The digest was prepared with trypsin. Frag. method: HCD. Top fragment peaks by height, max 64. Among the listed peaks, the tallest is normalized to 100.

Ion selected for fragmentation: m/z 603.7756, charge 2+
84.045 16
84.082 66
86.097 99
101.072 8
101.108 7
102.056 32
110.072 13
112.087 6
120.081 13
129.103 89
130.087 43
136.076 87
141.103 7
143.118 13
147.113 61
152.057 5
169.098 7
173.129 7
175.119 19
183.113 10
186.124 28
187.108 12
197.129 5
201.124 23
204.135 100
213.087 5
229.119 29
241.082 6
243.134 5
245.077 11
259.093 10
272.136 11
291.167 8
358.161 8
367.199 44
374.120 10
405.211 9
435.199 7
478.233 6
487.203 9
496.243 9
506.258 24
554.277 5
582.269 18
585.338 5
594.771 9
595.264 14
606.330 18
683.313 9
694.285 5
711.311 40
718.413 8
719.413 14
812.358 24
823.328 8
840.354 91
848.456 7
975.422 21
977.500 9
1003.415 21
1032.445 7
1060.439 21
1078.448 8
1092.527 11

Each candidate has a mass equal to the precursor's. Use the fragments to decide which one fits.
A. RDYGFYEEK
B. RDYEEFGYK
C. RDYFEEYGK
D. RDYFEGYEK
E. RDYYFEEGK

C, that is, RDYFEEYGK. b and y ions matched to peaks: 4 for A, 6 for B, 11 for C, 7 for D and 6 for E.

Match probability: 99%
Matched peaks:
84.045 Imm-E-H2O
84.082 Imm-K-NH3
101.108 Imm-K
102.056 Imm-E
112.087 Imm-R-NH3
120.081 Imm-F
129.103 y1-H2O+
130.087 y1-NH3+
136.076 Imm-Y
147.113 y1+
186.124 y2-H2O+
187.108 y2-NH3+
204.135 y2+
241.082 internal EE-H2O
259.093 internal EE
272.136 b2+
367.199 y3+
435.199 b3+
478.233 y4-H2O+
496.243 y4+
554.277 a4+
582.269 b4+
594.771 prec-H2O++
595.264 prec-NH3++
683.313 a5+
694.285 b5-NH3+
711.311 b5+
812.358 a6+
823.328 b6-NH3+
840.354 b6+
975.422 a7+
1003.415 b7+
1032.445 a8+
1060.439 b8+